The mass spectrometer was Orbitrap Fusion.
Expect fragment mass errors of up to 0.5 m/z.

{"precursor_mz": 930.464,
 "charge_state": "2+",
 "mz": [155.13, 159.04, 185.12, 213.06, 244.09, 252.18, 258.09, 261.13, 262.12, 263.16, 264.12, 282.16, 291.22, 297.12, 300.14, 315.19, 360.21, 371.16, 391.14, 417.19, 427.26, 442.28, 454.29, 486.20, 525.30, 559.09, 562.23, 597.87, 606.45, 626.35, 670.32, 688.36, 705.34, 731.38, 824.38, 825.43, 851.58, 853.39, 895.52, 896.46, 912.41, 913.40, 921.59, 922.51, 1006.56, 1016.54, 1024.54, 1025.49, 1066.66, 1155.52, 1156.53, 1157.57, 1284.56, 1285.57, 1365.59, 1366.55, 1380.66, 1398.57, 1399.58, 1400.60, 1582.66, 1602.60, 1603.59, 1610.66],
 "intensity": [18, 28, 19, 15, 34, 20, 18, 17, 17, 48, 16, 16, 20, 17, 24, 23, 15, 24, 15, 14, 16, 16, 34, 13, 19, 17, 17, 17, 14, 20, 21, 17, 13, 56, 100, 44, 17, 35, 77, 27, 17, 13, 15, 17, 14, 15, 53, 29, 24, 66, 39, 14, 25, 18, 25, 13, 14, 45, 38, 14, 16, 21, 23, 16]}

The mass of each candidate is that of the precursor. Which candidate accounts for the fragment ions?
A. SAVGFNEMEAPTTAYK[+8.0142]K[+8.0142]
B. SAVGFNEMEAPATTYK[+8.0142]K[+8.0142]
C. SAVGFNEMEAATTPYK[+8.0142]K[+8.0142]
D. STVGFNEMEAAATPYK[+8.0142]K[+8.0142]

Answer: A (SAVGFNEMEAPTTAYK[+8.0142]K[+8.0142]). Counting the matched b and y ions gives 18 for A, 16 for B, 16 for C and 6 for D.

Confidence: secure
Fragment ions: 824.38 -> y7+ | 895.52 -> y8+ | 1155.52 -> y10+ | 1024.54 -> y9+ | 1398.57 -> y12+ | 825.43 -> y7+ isotope | 1156.53 -> y10+ isotope | 1399.58 -> y12+ isotope | 853.39 -> b16++ | 454.29 -> y3+ | 1025.49 -> y9+ isotope | 159.04 -> b2+ | 896.46 -> y8+ isotope | 1284.56 -> y11+ | 315.19 -> b4+ | 1603.59 -> y14+ isotope | 1602.60 -> y14+ | 626.35 -> y5+ | 291.22 -> y2+ | 525.30 -> y4+ | 155.13 -> y1+ | 258.09 -> b3+ | 1285.57 -> y11+ isotope | 688.36 -> b7-NH3+ | 851.58 -> y15++ | 297.12 -> b4-H2O+ | 921.59 -> prec-H2O++ | 1380.66 -> y12-H2O+ | 705.34 -> b7+